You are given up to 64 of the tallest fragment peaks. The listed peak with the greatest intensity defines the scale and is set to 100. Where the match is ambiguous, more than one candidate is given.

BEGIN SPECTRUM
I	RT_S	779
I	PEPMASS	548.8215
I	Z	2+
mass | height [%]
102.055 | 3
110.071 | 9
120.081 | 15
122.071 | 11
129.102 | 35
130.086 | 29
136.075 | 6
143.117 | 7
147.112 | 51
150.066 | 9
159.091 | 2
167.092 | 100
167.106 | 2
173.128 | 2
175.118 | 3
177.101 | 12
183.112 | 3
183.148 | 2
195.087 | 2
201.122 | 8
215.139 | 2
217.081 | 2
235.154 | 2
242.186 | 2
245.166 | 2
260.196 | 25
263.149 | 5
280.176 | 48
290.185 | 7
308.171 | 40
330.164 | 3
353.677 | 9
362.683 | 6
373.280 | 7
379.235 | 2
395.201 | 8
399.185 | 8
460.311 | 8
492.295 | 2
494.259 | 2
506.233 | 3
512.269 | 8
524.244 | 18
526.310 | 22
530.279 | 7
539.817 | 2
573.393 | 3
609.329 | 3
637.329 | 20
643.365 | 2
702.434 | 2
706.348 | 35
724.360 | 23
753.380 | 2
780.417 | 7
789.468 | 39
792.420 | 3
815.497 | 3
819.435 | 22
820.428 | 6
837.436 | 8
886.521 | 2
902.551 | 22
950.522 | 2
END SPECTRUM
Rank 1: H(+57.02)LSEISLLK (prob. 0.50); (+57.02)-HLSEISLLK (prob. 0.35)
Same sequence; the site is what is uncertain.
Species: Dictyostelium discoideum
Measured neutral mass: 1095.628 Da
Matched peaks for the first candidate:
ion	m/z
imm. E	102.055
imm. H	110.071
y1-H2O	129.102
y1-NH3	130.086
y1	147.112
a1	167.092
internal-LS-CO	173.128
internal-LS-H2O	183.112
internal-LS	201.122
internal-SE	217.081
y2-H2O	242.186
y2	260.196
a2	280.176
b2	308.171
internal-LSE	330.164
b6-H2O 2+	353.677
b6 2+	362.683
y3	373.280
b3	395.201
y4	460.311
b4-H2O	506.233
b4	524.244
p-H2O 2+	539.817
y5	573.393
a5	609.329
b5	637.329
y6	702.434
b6-H2O	706.348
b6	724.360
y7	789.468
b7-H2O	819.435
b7	837.436
y8	902.551
b8	950.522

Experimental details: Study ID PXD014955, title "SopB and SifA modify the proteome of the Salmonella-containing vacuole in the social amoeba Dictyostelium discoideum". Species listed for the study: Dictyostelium discoideum and Salmonella enterica subsp. enterica serovar Typhimurium str. 14028S. Conditions of this sample: fraction: gel slice 2. Enzymatic digestion was performed using trypsin. Mass spectrometer Q Exactive, fragmentation HCD.